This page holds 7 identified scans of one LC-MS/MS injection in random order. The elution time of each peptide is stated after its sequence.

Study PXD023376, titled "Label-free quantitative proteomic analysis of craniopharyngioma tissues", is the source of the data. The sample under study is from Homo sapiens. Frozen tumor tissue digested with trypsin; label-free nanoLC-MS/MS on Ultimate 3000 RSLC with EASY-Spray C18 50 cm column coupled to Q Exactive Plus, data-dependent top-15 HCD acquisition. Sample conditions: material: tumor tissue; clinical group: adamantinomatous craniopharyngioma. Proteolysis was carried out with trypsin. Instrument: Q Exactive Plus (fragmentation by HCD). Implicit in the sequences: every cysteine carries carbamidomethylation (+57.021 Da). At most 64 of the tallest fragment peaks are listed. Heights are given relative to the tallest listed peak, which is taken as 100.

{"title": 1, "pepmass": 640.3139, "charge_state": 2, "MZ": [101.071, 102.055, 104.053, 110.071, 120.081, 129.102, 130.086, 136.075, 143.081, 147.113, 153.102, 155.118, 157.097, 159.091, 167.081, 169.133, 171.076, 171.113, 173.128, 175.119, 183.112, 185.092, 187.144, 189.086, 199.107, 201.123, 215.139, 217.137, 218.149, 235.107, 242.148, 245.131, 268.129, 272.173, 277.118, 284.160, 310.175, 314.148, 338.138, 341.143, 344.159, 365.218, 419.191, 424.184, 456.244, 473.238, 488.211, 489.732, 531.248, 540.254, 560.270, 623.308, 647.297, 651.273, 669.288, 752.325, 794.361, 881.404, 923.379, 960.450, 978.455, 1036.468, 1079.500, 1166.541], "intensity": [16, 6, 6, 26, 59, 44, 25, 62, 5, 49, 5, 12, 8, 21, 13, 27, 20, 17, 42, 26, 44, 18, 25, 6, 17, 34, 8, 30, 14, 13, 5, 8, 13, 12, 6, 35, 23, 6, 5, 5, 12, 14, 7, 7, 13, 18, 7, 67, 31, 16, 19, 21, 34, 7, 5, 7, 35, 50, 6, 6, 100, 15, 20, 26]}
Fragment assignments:
147.113  y(1)
310.175  y(2)
473.238  y(3)
560.270  y(4)
647.297  y(5)
794.361  y(6)
881.404  y(7)
978.455  y(8)
489.732  y(8)^2+
1079.500  y(9)
540.254  y(9)^2+
1166.541  y(10)
201.123  b(2)
129.102  y(1)-H2O
130.086  y(1)-NH3
960.450  y(8)-H2O
531.248  y(9)-H2O^2+
183.112  b(2)-H2O
284.160  b(3)-H2O
173.128  a(2)
157.097  internal-PS-CO
167.081  internal-PS-H2O
171.076  internal-ST-H2O
171.113  internal-TP-CO
185.092  internal-PS
189.086  internal-ST
199.107  internal-TP
235.107  internal-SF
419.191  internal-PSFS
669.288  internal-PSFSSY
120.081  immonium F
136.075  immonium Y
Ranked matches: {"ISTPSFSSYYK": 0.99}
Eluted at 72.6 min

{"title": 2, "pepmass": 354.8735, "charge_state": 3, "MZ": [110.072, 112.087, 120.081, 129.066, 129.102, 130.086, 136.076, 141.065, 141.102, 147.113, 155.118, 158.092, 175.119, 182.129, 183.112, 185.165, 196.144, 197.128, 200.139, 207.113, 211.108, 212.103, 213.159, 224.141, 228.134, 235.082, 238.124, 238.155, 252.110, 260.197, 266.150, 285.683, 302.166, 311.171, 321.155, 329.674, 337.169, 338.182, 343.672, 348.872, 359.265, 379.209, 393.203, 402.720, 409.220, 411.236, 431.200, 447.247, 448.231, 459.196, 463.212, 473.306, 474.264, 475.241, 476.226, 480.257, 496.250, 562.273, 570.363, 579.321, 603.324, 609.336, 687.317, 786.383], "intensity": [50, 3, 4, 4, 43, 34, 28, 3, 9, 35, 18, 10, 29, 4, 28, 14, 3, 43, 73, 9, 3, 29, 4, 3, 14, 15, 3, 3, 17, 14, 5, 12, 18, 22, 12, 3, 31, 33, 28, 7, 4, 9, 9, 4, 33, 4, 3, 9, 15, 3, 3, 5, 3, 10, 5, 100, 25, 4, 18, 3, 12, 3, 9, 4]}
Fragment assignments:
147.113  y(1)
260.197  y(2)
359.265  y(3)
473.306  y(4)
570.363  y(5)
285.683  y(5)^2+
411.236  y(7)^2+
129.102  y(1)-H2O
130.086  y(1)-NH3
402.720  y(7)-NH3^2+
224.141  b(2)-H2O
338.182  b(3)-H2O
475.241  b(4)-H2O
476.226  b(4)-NH3
238.124  b(4)-H2O^2+
687.317  b(6)-NH3
343.672  b(6)-H2O^2+
786.383  b(7)-NH3
393.203  b(7)-H2O^2+
348.872  prec-H2O^3+
311.171  internal-PNV
448.231  internal-HPNV
110.072  immonium H
Ranked matches: {"QLNHPNVIK": 0.99}
Eluted at 24.9 min

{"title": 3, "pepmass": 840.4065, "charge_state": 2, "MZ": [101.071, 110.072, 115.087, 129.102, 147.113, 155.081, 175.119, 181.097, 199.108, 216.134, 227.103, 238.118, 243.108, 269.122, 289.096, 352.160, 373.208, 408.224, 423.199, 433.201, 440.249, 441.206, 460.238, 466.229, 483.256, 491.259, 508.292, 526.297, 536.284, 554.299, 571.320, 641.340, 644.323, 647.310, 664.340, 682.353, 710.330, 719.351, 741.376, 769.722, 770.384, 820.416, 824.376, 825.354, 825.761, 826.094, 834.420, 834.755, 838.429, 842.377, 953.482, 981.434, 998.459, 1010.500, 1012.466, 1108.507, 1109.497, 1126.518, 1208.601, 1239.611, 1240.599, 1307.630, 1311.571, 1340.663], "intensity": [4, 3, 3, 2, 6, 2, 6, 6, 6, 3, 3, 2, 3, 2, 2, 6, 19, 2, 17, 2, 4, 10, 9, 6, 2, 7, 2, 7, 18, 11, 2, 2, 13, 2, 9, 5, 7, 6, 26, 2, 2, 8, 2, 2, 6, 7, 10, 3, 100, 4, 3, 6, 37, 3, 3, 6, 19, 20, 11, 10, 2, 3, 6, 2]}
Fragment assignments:
147.113  y(1)
373.208  y(3)
460.238  y(4)
644.323  y(6)
741.376  y(7)
838.429  y(8)
998.459  y(9)
1126.518  y(10)
1239.611  y(11)
1340.663  y(12)
719.351  y(13)^2+
243.108  b(4)
441.206  b(6)
554.299  b(7)
682.353  b(8)
842.377  b(9)
129.102  y(1)-H2O
820.416  y(8)-H2O
981.434  y(9)-NH3
1108.507  y(10)-H2O
1109.497  y(10)-NH3
423.199  b(6)-H2O
536.284  b(7)-H2O
664.340  b(8)-H2O
824.376  b(9)-H2O
825.354  b(9)-NH3
101.071  a(2)
526.297  a(7)
155.081  internal-GP
181.097  internal-PT-H2O
199.108  internal-PT
227.103  internal-PE
269.122  internal-GGGP
289.096  internal-QC
440.249  internal-PTLQ
466.229  internal-PPPSS
Ranked matches: {"AGGGPTLQCPPPSSPEK": 0.99}
Eluted at 35.5 min

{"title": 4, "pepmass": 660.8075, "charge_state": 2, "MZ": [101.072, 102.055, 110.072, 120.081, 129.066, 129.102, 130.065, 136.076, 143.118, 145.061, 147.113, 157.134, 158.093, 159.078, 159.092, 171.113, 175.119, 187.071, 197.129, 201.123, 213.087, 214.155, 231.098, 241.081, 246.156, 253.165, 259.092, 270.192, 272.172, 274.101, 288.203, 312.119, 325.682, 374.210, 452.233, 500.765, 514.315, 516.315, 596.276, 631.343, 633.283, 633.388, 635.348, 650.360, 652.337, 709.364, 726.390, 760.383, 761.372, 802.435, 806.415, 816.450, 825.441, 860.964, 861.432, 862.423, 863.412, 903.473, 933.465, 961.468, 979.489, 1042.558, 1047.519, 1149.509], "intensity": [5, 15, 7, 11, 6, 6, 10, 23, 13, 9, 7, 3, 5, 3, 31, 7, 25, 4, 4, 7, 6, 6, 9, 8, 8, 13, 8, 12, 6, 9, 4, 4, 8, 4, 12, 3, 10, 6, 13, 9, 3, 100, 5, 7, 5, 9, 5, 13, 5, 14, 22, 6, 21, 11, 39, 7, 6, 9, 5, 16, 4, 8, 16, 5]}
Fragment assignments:
175.119  y(1)
288.203  y(2)
516.315  y(4)
631.343  y(5)
760.383  y(6)
861.432  y(7)
1047.519  y(8)
145.061  b(2)
274.101  b(3)
158.093  y(1)-NH3
270.192  y(2)-H2O
102.055  immonium E
159.092  immonium W
Ranked matches: {"SGEWTEDEVLR": 0.99}
Eluted at 67.3 min

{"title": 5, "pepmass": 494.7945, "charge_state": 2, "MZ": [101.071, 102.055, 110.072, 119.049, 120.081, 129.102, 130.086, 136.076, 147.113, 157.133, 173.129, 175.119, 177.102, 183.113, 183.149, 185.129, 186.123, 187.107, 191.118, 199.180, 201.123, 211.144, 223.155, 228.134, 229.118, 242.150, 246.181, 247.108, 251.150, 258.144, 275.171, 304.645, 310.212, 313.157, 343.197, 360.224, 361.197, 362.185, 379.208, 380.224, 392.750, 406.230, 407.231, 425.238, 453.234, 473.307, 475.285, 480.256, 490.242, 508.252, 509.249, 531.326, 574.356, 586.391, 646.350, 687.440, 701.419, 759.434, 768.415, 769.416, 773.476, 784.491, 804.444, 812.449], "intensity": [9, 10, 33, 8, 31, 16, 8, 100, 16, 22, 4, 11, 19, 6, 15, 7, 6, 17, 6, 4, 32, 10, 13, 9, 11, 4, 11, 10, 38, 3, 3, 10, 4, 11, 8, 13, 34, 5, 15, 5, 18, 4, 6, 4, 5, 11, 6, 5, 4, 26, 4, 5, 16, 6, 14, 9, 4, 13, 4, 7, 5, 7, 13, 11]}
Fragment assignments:
147.113  y(1)
275.171  y(2)
475.285  y(4)
574.356  y(5)
687.440  y(6)
784.491  y(7)
392.750  y(7)^2+
129.102  y(1)-H2O
130.086  y(1)-NH3
258.144  y(2)-NH3
177.102  a(2)
101.071  immonium Q
120.081  immonium F
Ranked matches: {"GFPLVTVQK": 0.99}
Eluted at 71.8 min

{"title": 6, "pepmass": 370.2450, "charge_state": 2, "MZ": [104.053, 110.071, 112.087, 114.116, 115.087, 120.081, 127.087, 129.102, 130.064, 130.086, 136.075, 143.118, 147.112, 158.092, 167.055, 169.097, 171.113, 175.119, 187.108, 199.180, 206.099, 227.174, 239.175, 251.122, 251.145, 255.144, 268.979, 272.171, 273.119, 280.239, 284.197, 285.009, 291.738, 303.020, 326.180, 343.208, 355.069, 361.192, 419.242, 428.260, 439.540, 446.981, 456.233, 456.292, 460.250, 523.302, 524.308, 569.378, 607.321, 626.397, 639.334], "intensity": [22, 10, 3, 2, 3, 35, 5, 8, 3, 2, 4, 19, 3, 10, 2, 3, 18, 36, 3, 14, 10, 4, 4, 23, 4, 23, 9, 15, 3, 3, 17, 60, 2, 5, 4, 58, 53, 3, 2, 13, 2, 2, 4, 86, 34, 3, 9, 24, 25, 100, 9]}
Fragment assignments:
175.119  y(1)
272.171  y(2)
343.208  y(3)
456.292  y(4)
569.378  y(5)
626.397  y(6)
171.113  b(2)
284.197  b(3)
158.092  y(1)-NH3
255.144  y(2)-NH3
326.180  y(3)-NH3
143.118  a(2)
169.097  internal-AP
199.180  internal-LL-CO
227.174  internal-LL
112.087  immonium R-NH3
Ranked matches: {"LGLLAPR": 0.99}
Eluted at 51.6 min

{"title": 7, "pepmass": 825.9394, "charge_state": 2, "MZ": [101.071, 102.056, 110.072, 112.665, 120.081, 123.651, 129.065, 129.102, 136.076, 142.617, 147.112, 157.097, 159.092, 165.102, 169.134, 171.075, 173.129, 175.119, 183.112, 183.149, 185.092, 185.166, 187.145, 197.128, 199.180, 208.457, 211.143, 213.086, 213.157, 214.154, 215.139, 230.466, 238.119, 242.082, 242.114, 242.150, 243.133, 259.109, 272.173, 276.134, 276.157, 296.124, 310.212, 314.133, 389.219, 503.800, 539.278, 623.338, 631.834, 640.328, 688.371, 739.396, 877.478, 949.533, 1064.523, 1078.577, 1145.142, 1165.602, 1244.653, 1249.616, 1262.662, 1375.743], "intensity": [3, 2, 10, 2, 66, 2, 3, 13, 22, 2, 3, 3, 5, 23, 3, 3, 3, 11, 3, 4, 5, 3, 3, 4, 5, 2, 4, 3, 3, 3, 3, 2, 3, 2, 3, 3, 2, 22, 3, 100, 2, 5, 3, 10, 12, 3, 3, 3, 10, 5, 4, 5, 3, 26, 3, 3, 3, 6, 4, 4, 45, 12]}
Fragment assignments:
147.112  y(1)
539.278  y(5)
640.328  y(6)
739.396  y(7)
949.533  y(9)
1078.577  y(10)
1165.602  y(11)
1262.662  y(12)
631.834  y(12)^2+
1375.743  y(13)
688.371  y(13)^2+
276.134  b(2)
389.219  b(3)
129.102  y(1)-H2O
1244.653  y(12)-H2O
259.109  b(2)-NH3
157.097  internal-PS-CO
183.149  internal-LP-CO
185.092  internal-PS
185.166  internal-LV-CO
211.143  internal-LP
213.157  internal-LV
214.154  internal-QL-CO
242.150  internal-QL
296.124  internal-PSE-H2O
310.212  internal-PLV
314.133  internal-PSE
623.338  internal-PSEPLV
101.071  immonium Q
102.056  immonium E
120.081  immonium F
Ranked matches: {"FQLPSEPLVTSFTGK": 0.99}
Eluted at 162.3 min